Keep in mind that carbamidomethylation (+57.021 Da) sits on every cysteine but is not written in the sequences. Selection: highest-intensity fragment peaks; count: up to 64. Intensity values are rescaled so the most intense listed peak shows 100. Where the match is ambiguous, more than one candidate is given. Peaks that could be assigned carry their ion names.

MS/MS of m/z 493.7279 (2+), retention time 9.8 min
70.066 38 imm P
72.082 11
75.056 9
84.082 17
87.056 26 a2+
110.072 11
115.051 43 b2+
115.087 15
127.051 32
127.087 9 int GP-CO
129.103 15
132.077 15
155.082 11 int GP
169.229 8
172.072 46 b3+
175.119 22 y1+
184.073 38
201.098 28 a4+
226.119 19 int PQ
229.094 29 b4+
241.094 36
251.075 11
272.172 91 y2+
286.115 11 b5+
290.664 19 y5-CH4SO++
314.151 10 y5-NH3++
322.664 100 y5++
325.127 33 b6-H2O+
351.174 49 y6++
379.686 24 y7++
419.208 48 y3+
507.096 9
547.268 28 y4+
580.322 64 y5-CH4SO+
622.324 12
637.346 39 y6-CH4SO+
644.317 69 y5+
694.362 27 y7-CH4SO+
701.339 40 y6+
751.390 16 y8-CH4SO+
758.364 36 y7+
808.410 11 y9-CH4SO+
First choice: GGGGGGPQM(+15.99)PR - very strong, 99%
Modified residues: oxidation on M9; Formula: C38H63N15O14S; Calculated monoisotopic mass: 985.4400 Da; Mass error: +1.3 ppm; Cleavages seen: 9 of 10; Protein match: Prohibitin (FUG_LOCUS257758, A0A2H3FTM4); Observed mass: 985.441 Da; Residues whose order the peaks leave open: none

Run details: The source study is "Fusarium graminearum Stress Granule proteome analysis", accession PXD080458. The sample material stems from Fusarium graminearum. Conditions of this sample: extract: stress granule-enriched fraction. Digested with trypsin. Instrument = Q Exactive.